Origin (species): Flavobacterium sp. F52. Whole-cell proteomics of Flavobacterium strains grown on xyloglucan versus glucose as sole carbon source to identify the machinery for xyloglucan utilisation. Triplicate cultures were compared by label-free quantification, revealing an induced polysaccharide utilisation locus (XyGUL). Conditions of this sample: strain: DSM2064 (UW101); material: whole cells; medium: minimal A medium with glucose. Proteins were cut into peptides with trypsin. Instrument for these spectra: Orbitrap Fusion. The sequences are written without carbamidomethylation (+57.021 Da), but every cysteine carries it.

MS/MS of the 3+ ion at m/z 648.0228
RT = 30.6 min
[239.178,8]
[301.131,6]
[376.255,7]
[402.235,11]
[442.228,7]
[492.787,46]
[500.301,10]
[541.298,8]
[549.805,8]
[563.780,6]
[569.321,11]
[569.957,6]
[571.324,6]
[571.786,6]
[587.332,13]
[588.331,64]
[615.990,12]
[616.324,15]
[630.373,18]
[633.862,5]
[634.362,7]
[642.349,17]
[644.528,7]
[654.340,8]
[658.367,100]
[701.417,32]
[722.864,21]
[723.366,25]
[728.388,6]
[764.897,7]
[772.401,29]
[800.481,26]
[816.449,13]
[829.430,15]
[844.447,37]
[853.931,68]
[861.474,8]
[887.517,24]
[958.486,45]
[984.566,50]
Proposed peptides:
  RMLVSAWNPSVLPDTKK [0.50]
  RMIVSAWNPSVLPDTKK [0.50]
Measured neutral mass: 1941.047 Da
Fragment matches (best match): 376.255 (y(3)), 442.228 (internal PDTK), 492.787 (y(9)^2), 500.301 (b(4)), 541.298 (y(10)-NH3^2), 549.805 (y(10)^2), 569.321 (b(5)-H2O), 571.786 (b(10)^2), 587.332 (b(5)), 588.331 (y(5)), 630.373 (a(6)), 642.349 (precursor-NH3^3), 658.367 (b(6)), 701.417 (y(6)), 800.481 (y(7)), 816.449 (a(7)), 844.447 (b(7)), 887.517 (y(8)), 958.486 (b(8)), 984.566 (y(9))